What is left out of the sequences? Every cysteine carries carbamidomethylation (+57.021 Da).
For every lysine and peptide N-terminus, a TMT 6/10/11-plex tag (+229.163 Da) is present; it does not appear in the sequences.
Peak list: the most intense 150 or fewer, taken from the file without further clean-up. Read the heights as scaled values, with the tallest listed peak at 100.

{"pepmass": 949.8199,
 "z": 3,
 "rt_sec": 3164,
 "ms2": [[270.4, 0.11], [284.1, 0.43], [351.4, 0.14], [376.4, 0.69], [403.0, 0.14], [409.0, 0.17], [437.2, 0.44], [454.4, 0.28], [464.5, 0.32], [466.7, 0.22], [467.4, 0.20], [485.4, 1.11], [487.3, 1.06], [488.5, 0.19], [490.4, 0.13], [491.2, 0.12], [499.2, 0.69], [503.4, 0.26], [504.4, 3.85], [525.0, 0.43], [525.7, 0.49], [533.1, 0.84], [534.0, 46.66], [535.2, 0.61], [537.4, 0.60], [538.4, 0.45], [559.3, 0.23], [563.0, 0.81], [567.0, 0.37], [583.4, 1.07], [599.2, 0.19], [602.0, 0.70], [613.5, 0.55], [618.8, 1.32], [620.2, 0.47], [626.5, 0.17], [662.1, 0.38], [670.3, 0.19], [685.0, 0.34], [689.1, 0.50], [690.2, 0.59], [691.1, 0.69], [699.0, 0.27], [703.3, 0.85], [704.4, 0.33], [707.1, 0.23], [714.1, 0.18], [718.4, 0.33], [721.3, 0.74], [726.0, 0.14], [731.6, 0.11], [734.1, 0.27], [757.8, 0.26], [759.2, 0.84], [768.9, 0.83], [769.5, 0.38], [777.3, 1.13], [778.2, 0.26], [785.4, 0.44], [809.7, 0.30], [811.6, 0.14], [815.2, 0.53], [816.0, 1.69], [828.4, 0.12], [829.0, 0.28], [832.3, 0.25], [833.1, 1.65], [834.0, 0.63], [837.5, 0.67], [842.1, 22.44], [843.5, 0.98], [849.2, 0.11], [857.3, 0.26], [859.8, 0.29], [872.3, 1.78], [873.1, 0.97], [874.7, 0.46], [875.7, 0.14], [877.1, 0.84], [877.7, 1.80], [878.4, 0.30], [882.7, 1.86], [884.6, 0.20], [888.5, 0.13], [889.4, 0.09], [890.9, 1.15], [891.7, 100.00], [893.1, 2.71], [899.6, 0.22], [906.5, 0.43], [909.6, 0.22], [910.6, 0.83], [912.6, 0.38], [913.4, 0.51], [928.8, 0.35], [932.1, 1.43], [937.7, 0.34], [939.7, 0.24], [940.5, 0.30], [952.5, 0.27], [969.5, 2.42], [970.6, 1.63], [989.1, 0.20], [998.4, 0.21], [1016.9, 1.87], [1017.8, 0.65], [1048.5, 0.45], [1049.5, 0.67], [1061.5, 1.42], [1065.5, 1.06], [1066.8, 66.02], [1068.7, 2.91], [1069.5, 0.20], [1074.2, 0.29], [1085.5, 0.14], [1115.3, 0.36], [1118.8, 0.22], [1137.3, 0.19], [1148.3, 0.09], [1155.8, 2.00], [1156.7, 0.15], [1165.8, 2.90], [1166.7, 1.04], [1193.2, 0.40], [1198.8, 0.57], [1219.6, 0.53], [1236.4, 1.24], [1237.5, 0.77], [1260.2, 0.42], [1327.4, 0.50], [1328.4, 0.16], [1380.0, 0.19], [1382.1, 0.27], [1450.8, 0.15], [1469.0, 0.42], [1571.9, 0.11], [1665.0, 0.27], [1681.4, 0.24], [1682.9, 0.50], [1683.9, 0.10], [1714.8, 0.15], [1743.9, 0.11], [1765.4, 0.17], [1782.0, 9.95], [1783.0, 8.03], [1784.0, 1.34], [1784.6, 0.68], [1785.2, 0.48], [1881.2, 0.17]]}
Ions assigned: 504.4 is y2 +QK, 969.5 is y7, 1066.8 is y8 +P, 534.0 is y8(2+), 1165.8 is y9 +V, 842.1 is b13(2+), 1782.0 is b14 +V, 891.7 is b14(2+), 970.6 is y7+i, 1166.7 is y9+i, 1783.0 is b14+i
First choice: SHLMSLYSACSSEVPPGPVDQK
Match confidence: 0.90
Other possibilities: none
Chemical formula: C118[13C]8H201N29[15N]2O39S2 | Monoisotopic mass: 2846.4348 Da | Precursor mass error: +1.1 ppm | Bonds covered: 4 of 21 | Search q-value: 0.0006 | From protein: BAG family molecular chaperone regulator 2 (Bag2, Q91YN9) | Protein positions: 133-154 | Stretches of unproven order: S1-E13, P16-D20, Q21-K22

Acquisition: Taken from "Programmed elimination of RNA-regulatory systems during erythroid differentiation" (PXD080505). The study covers Homo sapiens and Mus musculus. Experimental condition: material: sorted blood reticulocytes; method: TMT multiplexed, SPS-MS3 with FAIMS; fraction: BPRP fraction 10. Digestion protease: trypsin. Ion dissociation was performed by CID. MS2 resolution: low (0.5 m/z tolerance).